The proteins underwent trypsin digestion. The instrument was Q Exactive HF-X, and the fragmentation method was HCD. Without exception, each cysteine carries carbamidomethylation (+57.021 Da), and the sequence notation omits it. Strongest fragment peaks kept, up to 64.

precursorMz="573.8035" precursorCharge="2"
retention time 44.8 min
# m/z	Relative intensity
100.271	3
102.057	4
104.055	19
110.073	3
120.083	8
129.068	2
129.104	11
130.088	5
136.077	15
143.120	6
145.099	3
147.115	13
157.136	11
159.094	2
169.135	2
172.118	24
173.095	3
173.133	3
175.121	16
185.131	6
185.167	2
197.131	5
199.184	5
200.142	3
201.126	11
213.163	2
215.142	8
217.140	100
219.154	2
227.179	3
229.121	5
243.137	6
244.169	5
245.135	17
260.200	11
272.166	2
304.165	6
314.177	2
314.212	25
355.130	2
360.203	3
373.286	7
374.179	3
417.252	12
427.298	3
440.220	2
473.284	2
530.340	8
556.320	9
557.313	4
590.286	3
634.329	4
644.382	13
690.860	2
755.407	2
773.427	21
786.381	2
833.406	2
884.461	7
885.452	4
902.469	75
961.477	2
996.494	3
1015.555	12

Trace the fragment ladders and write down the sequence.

The uncharged mass of the precursor at m/z 573.8035 (2+) is 1145.592 Da.

y series, read from the C-terminus, beginning at water plus a proton (19.018):
y1 175.121: +156.103 = R
y2 304.165: +129.044 = E
y3 417.252: +113.087 = L/I
y4 530.340: +113.088 = L/I
y5 644.382: +114.042 = N
y6 773.427: +129.045 = E
y7 902.469: +129.042 = E
y8 1015.555: +113.086 = L/I
Subtracting the last y ion from MH+: 131.04 = M

Reading the b ions from the N-terminus, with a proton (1.007) as the start:
b2 245.135: +244.128 = possibly F + P, or L/I + M
b3 374.179: +129.044 = E

Matched to MIEENILER, 1145.575 Da calc. Note that the steps do not separate L from I.

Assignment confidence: firm, 99%
Labelled peaks:
- immonium E, 102.057
- immonium M, 104.055
- y(1), 175.121
- int. IL-CO, 199.184
- int. IE-CO, 215.142
- a(2), 217.140
- int. IL, 227.179
- int. IE, 243.137
- b(2), 245.135
- y(2), 304.165
- y(5)-NH3^2, 314.177
- b(3), 374.179
- y(3), 417.252
- y(4), 530.340
- y(5), 644.382
- y(6), 773.427
- y(7)-H2O, 884.461
- y(7), 902.469
- y(8), 1015.555